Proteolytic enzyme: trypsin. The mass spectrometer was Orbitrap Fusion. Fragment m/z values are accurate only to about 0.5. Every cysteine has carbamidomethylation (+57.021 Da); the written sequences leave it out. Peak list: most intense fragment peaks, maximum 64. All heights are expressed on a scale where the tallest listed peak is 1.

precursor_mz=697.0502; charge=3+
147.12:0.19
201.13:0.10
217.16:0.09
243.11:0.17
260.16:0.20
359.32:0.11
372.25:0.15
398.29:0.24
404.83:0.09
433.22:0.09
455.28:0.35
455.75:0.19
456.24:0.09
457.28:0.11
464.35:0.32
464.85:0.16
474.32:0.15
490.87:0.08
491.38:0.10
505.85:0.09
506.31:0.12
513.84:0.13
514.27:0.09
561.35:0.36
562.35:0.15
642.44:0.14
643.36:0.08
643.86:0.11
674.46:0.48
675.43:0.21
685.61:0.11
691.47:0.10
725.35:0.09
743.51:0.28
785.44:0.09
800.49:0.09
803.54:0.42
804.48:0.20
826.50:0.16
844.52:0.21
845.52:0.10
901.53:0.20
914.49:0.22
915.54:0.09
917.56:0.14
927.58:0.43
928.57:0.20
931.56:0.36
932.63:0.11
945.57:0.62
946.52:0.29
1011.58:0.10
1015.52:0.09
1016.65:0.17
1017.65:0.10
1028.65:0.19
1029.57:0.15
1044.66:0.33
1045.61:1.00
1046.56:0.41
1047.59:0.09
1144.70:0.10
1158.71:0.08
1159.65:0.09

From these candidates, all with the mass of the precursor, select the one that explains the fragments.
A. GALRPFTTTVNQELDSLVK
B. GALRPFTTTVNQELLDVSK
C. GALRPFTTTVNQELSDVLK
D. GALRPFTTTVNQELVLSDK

(C)
Matched b and y fragment ions: 18 for A, 18 for B, 21 for C and 18 for D.

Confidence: 0.99
Peaks accounted for: y(9) 1045.61; b(9) 945.57; y(6) 674.46; b(9)-H2O 927.58; y(7) 803.54; y(9)+i 1046.56; y(8) 931.56; y(5) 561.35; b(10) 1044.66; b(9)-H2O(2+) 464.35; b(9)+i 946.52; b(7) 743.51; b(4) 398.29; y(8)-NH3 914.49; y(6)+i 675.43; b(8) 844.52; y(2) 260.16; y(7)+i 804.48; b(9)-H2O+i 928.57; y(1) 147.12; y(18)(2+) 1016.65; b(8)-H2O 826.50; y(5)+i 562.35; b(7)(2+) 372.25; y(4) 474.32; b(6) 642.44; b(10)-H2O(2+) 513.84; y(3) 359.32; y(8)+i 932.63; b(12)(2+) 643.86; y(4)-NH3 457.28; b(8)+i 845.52; y(10) 1144.70; y(7)-H2O 785.44; b(11) 1158.71